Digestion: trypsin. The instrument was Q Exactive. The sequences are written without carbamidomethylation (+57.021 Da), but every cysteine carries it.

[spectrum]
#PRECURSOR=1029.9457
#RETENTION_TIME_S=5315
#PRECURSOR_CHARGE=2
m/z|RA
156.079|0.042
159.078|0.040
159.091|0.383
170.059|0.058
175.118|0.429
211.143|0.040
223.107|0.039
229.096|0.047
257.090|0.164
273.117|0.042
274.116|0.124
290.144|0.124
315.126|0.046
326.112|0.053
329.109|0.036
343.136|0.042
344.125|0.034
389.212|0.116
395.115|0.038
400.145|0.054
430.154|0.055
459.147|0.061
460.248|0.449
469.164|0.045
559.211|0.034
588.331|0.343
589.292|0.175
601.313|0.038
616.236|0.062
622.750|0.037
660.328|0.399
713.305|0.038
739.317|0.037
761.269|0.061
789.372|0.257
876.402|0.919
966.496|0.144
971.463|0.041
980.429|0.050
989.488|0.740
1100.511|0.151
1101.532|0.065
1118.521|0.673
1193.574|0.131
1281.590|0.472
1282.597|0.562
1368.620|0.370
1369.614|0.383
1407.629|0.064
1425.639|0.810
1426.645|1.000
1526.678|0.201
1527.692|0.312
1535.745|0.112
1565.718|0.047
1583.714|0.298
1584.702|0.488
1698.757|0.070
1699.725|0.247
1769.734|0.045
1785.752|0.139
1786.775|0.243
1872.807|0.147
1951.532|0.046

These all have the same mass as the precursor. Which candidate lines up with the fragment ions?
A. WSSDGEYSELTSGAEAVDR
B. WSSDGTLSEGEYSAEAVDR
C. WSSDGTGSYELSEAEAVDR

C, namely WSSDGTGSYELSEAEAVDR. Matched b and y fragment ions: 13 for A, 14 for B and 20 for C.

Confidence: 0.99
Labelled peaks:
175.118 y1
290.144 y2
389.212 y3
460.248 y4
589.292 y5
660.328 y6
789.372 y7
876.402 y8
989.488 y9
1118.521 y10
1281.590 y11
1368.620 y12
1425.639 y13
1526.678 y14
1583.714 y15
1698.757 y16
1785.752 y17
1872.807 y18
274.116 b2
1769.734 b17
273.117 y2-17
971.463 y9-18
1100.511 y10-18
1407.629 y13-18
1565.718 y15-18
343.136 b3-18
616.236 b6-18
159.091 imm W
1282.597 y11+i
1369.614 y12+i
1426.645 y13+i
1527.692 y14+i